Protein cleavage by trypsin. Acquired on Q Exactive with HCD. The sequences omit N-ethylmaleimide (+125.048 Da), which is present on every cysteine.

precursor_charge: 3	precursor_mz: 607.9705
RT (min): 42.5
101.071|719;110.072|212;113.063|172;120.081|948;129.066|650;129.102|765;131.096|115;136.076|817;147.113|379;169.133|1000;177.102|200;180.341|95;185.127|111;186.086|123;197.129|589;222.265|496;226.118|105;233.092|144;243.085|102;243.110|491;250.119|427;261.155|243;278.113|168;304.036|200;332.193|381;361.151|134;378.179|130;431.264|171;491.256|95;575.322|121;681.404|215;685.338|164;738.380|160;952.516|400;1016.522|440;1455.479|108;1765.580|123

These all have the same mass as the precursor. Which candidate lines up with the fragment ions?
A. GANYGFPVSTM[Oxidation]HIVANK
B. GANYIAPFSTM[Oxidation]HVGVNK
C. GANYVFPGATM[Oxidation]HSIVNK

A fits best.

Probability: 99%
Ions assigned: 147.113 y1+ | 261.155 y2+ | 332.193 y3+ | 431.264 y4+ | 681.404 y6+ | 1016.522 y9+ | 129.066 b2+ | 243.110 b3+ | 129.102 y1-H2O+ | 101.071 a2+ | 169.133 PV-CO internal | 186.086 AN internal | 197.129 PV internal | 250.119 NY-CO internal | 278.113 NY internal | 110.072 imm H | 120.081 imm F | 136.076 imm Y